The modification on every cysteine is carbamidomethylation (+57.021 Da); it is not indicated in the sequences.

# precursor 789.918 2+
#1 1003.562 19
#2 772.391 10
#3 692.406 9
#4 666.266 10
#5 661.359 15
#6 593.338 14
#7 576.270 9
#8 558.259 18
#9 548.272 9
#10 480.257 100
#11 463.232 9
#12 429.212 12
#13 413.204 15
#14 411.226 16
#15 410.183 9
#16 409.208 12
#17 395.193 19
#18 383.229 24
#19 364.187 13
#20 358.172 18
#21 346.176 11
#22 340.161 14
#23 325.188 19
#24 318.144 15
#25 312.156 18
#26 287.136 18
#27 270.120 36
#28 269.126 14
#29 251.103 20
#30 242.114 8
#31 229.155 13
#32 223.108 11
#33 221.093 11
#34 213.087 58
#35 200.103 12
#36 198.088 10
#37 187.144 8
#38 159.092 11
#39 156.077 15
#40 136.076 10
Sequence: ASQAAFPDVVLPINH, 99%
Modified residues: none; Elemental formula: C72H111N19O21; Intensity explained: 62%; Peptide ends: one end was not made by the enzyme
Ion assignments:
ion	m/z
y1	156.08
int. QA	200.10
int. PD	213.09
b3-H2O	269.13
y2	270.12
b3	287.14
int. PDV	312.16
int. PIN	325.19
b4-H2O	340.16
b4	358.17
int. PDVV	411.23
b5	429.21
y4-NH3	463.23
y4	480.26
b6-H2O	558.26
b6	576.27
y5	593.34
y6	692.41
y9	1003.56

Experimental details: Taxonomy: Caenorhabditis elegans. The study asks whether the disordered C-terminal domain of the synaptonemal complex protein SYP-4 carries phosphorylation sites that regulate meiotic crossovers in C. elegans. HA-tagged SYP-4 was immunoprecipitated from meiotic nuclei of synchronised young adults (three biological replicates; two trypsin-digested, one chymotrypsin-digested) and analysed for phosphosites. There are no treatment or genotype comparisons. Sample conditions: strain: syp-4::ha(ie29); gfp::cosa-1(meIs8); genotype: HA-tagged SYP-4, GFP-tagged COSA-1; material: meiotic nuclei from germline; time: young adult (48 hours after L1); medium: peptone-enriched nematode growth medium with E. coli OP50; treatment: bait: anti-HA antibody (SYP-4::HA); extract: anti-HA immunoprecipitation, in-gel digestion. Protein digestion was performed with chymotrypsin.